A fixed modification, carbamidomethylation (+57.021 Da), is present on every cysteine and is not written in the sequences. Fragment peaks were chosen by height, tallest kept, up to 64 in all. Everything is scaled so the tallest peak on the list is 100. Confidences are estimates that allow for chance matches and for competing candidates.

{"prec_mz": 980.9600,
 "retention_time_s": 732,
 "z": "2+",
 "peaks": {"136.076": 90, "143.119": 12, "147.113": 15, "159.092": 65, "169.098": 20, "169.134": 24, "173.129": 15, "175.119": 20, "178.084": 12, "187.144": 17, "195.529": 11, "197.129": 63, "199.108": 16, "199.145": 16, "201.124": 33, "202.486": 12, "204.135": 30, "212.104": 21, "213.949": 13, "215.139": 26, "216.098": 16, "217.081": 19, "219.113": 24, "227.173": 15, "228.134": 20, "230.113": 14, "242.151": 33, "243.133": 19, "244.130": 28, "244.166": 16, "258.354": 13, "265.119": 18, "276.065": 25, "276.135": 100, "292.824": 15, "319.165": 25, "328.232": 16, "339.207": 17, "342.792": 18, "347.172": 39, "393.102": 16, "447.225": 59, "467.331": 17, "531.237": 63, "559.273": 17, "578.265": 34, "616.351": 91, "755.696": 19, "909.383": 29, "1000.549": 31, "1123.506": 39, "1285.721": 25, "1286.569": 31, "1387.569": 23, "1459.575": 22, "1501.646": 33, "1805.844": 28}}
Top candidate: FAGALNTYTIEAMMQDGK, 99%
Modified residues: none; Monoisotopic mass: 1959.9070 Da; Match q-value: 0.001; Residues whose order the peaks leave open: F1-A2, N6-T7, T9-I10, E11-M13
What each peak is: immonium Y = 136.076, y1 = 147.113, y2 = 204.135, b2 = 219.113, internal GAL = 242.151, b3 = 276.135, y3 = 319.165, b4 = 347.172, y4 = 447.225, y5 = 578.265, y8 = 909.383, y10 = 1123.506, y11 = 1286.569, y13 = 1501.646

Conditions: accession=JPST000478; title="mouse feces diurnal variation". The study examines diurnal variation of the mouse fecal metaproteome. Feces were collected at several time points of the day (T1–T3) on several days (D1–D3), apparently from several mice, and analysed by shotgun proteomics. Conditions of this sample: organism: Mus musculus; material: feces. enzyme=trypsin. Note that the instrument was Q Exactive.